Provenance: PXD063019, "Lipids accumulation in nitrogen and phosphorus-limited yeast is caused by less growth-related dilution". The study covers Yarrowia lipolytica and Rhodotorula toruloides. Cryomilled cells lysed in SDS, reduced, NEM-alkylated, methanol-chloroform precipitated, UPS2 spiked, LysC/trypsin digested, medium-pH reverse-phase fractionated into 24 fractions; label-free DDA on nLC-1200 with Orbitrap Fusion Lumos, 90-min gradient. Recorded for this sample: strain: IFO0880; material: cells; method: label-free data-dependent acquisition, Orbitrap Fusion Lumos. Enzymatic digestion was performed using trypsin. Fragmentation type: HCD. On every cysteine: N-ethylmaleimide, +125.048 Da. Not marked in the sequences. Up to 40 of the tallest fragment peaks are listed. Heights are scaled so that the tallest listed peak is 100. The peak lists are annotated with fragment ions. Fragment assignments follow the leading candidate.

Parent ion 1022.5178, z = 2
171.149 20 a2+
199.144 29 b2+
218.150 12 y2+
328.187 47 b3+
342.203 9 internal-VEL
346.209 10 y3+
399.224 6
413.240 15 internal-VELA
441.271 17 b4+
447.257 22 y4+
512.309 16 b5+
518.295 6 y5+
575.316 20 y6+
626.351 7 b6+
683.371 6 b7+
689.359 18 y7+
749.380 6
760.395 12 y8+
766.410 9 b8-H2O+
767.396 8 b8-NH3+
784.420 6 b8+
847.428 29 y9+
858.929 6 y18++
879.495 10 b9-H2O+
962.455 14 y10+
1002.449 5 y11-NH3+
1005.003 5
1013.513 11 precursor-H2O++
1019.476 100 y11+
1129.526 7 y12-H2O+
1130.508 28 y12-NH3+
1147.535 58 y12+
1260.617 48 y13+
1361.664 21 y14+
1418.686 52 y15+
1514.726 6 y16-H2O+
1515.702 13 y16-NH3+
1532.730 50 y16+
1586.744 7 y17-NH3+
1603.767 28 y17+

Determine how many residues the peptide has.
It contains 21 residues.

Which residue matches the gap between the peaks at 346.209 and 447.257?
It works out to 101.048, which fits threonine (T) (residue mass 101.048).

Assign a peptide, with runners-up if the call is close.
#1 VVELANGTLQGDSANGATQAK	very strong

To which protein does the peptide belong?
Cystathionine beta-lyase (FGENESH: predicted gene_1.343, A0A0K3C736, Rhodotorula toruloides), residues 439 to 459.

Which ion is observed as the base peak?
That's y11+ at m/z 1019.476, in other words the last 11 residues (GDSANGATQAK), charge 1+.

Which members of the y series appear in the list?
y2, y3, y4, y5, y6, y7, y8, y9, y10, y11, y12, y13, y14, y15, y16, y17 and y18.